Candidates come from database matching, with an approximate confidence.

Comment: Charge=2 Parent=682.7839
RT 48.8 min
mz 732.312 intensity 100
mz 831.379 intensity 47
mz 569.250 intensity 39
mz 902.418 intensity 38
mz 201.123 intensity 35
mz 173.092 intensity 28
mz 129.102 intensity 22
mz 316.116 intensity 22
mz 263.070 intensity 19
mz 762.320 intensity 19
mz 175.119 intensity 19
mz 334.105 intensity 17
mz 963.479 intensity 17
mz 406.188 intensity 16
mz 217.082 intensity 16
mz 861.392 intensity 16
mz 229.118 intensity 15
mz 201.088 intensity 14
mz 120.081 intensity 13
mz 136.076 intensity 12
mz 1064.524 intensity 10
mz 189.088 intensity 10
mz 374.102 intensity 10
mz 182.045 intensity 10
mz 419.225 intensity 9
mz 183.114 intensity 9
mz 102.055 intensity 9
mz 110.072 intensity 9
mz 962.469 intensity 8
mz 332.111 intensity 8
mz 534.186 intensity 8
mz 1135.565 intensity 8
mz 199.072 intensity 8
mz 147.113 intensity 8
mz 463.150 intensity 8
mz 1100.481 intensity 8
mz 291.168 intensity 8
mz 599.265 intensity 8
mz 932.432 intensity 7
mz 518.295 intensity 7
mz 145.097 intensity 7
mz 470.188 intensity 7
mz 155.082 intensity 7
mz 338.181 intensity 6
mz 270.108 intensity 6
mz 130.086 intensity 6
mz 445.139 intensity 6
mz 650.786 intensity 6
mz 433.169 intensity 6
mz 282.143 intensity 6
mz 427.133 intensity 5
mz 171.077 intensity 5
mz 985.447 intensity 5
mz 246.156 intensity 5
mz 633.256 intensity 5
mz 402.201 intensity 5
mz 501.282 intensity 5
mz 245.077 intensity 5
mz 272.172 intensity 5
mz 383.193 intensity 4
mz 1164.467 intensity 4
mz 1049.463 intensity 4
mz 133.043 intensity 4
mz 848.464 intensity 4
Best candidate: AEDM[Oxidation]AVYYC[Carbamidomethyl]AR
Confidence: almost certain
Mods: oxidation on M4 and carbamidomethylation on C9; Chemical formula: C57H85N15O20S2; Theoretical neutral mass: 1363.5537 Da; Share of listed intensity explained: 57%; Cleavages seen: 9 of 10; Precursor neutral mass: 1363.553 Da; Residues the ladder does not order: A1-E2
Assignments:
mz 732.312 intensity 100 = y5
mz 831.379 intensity 47 = y6
mz 569.250 intensity 39 = y4
mz 902.418 intensity 38 = y7
mz 201.123 intensity 35 = ?
mz 173.092 intensity 28 = a2
mz 129.102 intensity 22 = ?
mz 316.116 intensity 22 = b3
mz 263.070 intensity 19 = int(DM[Oxidation])
mz 762.320 intensity 19 = ?
mz 175.119 intensity 19 = y1
mz 334.105 intensity 17 = int(DM[Oxidation]A)
mz 963.479 intensity 17 = ?
mz 406.188 intensity 16 = y3
mz 217.082 intensity 16 = int(ED-CO)
mz 861.392 intensity 16 = ?
mz 229.118 intensity 15 = ?
mz 201.088 intensity 14 = b2
mz 120.081 intensity 13 = ?
mz 136.076 intensity 12 = imm Y
mz 1064.524 intensity 10 = ?
mz 189.088 intensity 10 = ?
mz 374.102 intensity 10 = ?
mz 182.045 intensity 10 = ?
mz 419.225 intensity 9 = ?
mz 183.114 intensity 9 = ?
mz 102.055 intensity 9 = imm E
mz 110.072 intensity 9 = ?
mz 962.469 intensity 8 = ?
mz 332.111 intensity 8 = ?
mz 534.186 intensity 8 = b5
mz 1135.565 intensity 8 = ?
mz 199.072 intensity 8 = ?
mz 147.113 intensity 8 = ?
mz 463.150 intensity 8 = b4
mz 1100.481 intensity 8 = y9-CH4SO
mz 291.168 intensity 8 = ?
mz 599.265 intensity 8 = ?
mz 932.432 intensity 7 = ?
mz 518.295 intensity 7 = ?
mz 145.097 intensity 7 = ?
mz 470.188 intensity 7 = b5-CH4SO
mz 155.082 intensity 7 = ?
mz 338.181 intensity 6 = ?
mz 270.108 intensity 6 = ?
mz 130.086 intensity 6 = ?
mz 445.139 intensity 6 = b4-H2O
mz 650.786 intensity 6 = prec-CH4SO++
mz 433.169 intensity 6 = ?
mz 282.143 intensity 6 = ?
mz 427.133 intensity 5 = ?
mz 171.077 intensity 5 = ?
mz 985.447 intensity 5 = ?
mz 246.156 intensity 5 = y2
mz 633.256 intensity 5 = b6
mz 402.201 intensity 5 = ?
mz 501.282 intensity 5 = ?
mz 245.077 intensity 5 = int(ED)
mz 272.172 intensity 5 = ?
mz 383.193 intensity 4 = ?
mz 1164.467 intensity 4 = y9
mz 1049.463 intensity 4 = y8
mz 133.043 intensity 4 = imm C(cam)
mz 848.464 intensity 4 = ?

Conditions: The sample originates from Homo sapiens. Sample conditions: material: wound fluid; clinical group: fingertip amputation wound; treatment: silicone finger cap. Proteolytic enzyme: trypsin. Measured on Q Exactive HF.